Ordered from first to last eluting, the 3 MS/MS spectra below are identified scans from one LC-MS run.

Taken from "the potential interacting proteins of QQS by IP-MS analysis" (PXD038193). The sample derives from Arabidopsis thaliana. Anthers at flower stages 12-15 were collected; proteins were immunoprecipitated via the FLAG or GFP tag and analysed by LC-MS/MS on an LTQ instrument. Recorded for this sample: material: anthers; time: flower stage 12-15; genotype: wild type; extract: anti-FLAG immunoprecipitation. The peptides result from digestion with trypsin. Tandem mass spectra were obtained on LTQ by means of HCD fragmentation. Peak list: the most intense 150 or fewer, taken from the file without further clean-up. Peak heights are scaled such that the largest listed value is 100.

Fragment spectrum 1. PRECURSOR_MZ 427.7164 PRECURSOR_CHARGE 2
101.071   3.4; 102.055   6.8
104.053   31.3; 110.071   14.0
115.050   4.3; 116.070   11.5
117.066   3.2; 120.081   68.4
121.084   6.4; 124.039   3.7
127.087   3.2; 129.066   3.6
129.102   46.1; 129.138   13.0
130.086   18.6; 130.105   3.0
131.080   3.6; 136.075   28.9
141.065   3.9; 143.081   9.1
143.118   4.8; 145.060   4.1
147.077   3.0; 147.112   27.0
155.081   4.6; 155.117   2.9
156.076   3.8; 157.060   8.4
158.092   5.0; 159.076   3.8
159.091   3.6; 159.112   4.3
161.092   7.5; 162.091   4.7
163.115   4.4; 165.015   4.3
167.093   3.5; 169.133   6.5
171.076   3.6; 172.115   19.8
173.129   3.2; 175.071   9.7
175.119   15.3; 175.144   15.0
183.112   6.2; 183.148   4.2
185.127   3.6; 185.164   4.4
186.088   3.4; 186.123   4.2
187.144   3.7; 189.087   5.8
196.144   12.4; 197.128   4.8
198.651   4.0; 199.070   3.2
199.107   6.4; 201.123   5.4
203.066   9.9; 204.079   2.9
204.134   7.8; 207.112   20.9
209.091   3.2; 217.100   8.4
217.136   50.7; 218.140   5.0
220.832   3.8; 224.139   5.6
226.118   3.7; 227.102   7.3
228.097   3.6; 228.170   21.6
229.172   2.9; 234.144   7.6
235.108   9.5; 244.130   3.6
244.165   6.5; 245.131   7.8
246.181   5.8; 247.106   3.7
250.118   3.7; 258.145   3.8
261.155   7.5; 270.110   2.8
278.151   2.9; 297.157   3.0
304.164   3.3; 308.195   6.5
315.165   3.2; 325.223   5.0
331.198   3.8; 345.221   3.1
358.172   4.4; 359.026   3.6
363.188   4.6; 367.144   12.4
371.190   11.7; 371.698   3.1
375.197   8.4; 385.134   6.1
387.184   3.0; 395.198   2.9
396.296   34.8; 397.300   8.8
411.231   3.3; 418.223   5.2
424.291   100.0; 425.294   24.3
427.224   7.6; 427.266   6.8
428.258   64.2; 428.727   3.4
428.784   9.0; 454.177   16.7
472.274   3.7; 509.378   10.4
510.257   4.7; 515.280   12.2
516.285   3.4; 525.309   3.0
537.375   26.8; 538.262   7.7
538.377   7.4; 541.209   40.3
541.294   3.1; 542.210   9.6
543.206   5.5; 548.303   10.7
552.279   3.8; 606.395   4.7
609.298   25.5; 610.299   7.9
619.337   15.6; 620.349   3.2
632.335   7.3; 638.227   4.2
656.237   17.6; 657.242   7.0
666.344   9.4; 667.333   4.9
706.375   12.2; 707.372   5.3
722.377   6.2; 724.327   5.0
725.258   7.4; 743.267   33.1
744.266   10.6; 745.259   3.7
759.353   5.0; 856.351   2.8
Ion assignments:
147.112 → y1 +K
261.155 → y2 +N
375.197 → y3 +N
538.262 → y4 +Y
609.298 → y5 +A
722.377 → y6 +L
245.131 → b2 +ML
129.102 → y1-H2O
130.086 → y1-NH3
244.130 → y2-NH3
358.172 → y3-NH3
217.136 → a2
104.053 → imm M
136.075 → imm Y
130.105 → y1-H2O iso1
218.140 → a2 iso1
610.299 → y5 iso1
First choice: MLAYNNK picked at isotope +1 (good, 95%)
Chemical formula: C37H60N10O11S; Calculated monoisotopic mass: 852.4164 Da; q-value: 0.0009; Residues the ladder does not order: none

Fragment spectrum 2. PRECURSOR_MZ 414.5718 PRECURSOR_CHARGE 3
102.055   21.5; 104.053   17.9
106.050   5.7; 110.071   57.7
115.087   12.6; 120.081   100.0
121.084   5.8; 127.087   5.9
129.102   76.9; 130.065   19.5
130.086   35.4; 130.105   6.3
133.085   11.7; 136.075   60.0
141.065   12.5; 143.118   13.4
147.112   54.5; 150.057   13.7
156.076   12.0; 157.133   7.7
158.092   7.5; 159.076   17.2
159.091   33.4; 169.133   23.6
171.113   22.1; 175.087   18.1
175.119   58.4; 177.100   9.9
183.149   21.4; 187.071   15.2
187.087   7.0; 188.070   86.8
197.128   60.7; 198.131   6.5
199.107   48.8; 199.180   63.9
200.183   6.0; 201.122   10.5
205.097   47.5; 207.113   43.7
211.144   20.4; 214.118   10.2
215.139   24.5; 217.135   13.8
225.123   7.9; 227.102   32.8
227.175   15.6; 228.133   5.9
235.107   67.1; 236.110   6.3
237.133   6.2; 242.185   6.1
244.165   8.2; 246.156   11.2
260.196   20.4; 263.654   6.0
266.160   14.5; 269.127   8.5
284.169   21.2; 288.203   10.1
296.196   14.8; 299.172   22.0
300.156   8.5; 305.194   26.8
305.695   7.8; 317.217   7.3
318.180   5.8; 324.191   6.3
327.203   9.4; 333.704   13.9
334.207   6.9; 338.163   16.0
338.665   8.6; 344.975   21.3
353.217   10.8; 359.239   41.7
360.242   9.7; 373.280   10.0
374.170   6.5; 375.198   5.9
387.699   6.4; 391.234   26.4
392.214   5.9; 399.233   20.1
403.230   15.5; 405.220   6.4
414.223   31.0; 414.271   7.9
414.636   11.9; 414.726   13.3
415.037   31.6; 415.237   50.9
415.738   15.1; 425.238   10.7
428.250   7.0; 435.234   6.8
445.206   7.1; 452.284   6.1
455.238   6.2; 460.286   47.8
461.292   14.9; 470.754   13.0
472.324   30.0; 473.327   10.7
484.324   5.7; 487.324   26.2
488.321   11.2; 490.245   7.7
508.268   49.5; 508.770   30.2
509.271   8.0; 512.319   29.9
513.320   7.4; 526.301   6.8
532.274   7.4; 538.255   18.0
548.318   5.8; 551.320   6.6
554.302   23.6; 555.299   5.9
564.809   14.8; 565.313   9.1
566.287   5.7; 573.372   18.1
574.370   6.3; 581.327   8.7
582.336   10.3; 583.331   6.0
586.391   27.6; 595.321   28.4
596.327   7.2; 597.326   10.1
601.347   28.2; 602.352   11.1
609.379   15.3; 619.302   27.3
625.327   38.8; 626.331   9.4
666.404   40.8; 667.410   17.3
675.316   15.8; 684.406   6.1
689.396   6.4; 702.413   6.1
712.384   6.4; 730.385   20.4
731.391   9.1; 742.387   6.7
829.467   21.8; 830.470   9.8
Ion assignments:
175.119 → y1 +R
246.156 → y2 +A
359.239 → y3 +L
472.324 → y4 +L
609.379 → y5 +H
305.194 → y5(2+)
666.404 → y6 +G
333.704 → y6(2+)
829.467 → y7 +Y
508.268 → y9(2+) +GE
564.809 → y10(2+) +L
227.175 → b2 +IL
158.092 → y1-NH3
470.754 → y8-H2O(2+)
199.180 → a2
300.156 → internal LGE
102.055 → imm E
110.071 → imm H
136.075 → imm Y
200.183 → a2 iso1
305.695 → y5(2+) iso1
334.207 → y6(2+) iso1
360.242 → y3 iso1
473.327 → y4 iso1
508.770 → y9(2+) iso1
509.271 → y9(2+) iso2
565.313 → y10(2+) iso1
667.410 → y6 iso1
830.470 → y7 iso1
First choice: ILGEYGHLLAR (firm, 99%)
Chemical formula: C57H92N16O15; Calculated monoisotopic mass: 1240.6928 Da; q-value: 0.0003; Residues the ladder does not order: G3-E4

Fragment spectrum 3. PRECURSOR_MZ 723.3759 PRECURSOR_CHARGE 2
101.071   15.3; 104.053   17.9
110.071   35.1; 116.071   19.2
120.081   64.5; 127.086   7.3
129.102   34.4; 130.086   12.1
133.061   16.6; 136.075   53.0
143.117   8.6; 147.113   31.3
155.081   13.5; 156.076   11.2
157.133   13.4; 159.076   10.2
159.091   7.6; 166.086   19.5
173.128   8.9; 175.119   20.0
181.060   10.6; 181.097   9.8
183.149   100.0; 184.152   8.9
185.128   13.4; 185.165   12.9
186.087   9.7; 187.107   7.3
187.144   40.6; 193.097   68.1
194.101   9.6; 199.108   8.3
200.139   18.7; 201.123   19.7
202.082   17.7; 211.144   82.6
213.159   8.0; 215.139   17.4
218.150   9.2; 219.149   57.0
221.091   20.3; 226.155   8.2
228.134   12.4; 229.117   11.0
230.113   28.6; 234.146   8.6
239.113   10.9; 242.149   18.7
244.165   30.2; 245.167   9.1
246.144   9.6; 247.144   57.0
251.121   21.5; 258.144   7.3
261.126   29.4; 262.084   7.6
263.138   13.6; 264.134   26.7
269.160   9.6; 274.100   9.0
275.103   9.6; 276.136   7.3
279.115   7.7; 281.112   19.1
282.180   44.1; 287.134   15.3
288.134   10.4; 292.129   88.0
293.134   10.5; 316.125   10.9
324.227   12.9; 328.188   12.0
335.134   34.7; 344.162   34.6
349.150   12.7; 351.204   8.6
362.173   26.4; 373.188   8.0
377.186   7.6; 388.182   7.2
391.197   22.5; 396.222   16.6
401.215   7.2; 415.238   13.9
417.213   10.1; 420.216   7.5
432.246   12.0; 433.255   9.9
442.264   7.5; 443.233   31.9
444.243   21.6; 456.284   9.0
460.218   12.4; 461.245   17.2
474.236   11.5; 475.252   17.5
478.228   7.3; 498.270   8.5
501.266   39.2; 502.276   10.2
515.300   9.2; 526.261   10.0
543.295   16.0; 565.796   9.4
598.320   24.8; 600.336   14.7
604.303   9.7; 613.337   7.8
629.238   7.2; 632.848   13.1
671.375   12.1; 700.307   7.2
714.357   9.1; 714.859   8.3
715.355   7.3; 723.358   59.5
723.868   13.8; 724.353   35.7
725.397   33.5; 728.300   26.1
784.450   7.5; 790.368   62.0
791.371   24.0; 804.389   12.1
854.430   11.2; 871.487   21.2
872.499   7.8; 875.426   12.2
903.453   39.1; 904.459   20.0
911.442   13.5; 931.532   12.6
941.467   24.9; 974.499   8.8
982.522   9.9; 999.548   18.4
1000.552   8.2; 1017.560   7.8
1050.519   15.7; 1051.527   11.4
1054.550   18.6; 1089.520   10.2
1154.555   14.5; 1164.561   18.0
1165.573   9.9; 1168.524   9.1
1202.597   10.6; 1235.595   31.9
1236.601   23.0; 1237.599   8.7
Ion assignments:
175.119 → y1 +R
604.303 → y5
790.368 → y7 +GE
903.453 → y8 +I
1050.519 → y9 +F
1164.561 → y10 +N
1235.595 → y11 +A
211.144 → b2 +PL
282.180 → b3 +A
396.222 → b4 +N
543.295 → b5 +F
526.261 → b5-NH3
183.149 → a2
515.300 → a5
120.081 → imm F
184.152 → a2 iso1
791.371 → y7 iso1
904.459 → y8 iso1
1051.527 → y9 iso1
1165.573 → y10 iso1
1236.601 → y11 iso1
1237.599 → y11 iso2
First choice: PLANFIGENEVSR (firm, 99%)
Chemical formula: C63H100N18O21; Calculated monoisotopic mass: 1444.7310 Da; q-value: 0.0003; Protein's organism: Arabidopsis thaliana; Residues the ladder does not order: P1-L2, G7-E8, N9-S12